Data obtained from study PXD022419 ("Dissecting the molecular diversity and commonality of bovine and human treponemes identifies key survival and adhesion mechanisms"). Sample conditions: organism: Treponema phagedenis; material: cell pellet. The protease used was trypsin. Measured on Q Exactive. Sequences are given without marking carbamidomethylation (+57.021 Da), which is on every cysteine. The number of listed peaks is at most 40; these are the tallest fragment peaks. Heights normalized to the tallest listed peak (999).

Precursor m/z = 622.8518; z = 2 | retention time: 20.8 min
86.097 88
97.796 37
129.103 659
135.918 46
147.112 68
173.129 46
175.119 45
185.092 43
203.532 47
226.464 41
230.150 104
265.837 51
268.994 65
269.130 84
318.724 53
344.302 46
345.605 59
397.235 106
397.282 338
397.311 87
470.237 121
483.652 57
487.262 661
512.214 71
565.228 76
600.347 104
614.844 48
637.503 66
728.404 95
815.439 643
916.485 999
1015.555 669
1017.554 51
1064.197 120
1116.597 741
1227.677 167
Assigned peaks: 175.119 y1, 487.262 y4, 600.347 y5, 728.404 y6, 815.439 y7, 916.485 y8, 1015.555 y9, 1116.597 y10, 230.150 b2, 470.237 y4-NH3, 86.097 imm(L/I)
Match: KTVTSQIPQSR
Probability: 99%
Alternative assignments: none
Modifications: none
Mass error: +0.5 ppm
Matched intensity: 63%
Bond coverage: 8 of 10
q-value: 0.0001
Measured neutral mass: 1243.689 Da
Order taken from the database: P8-S10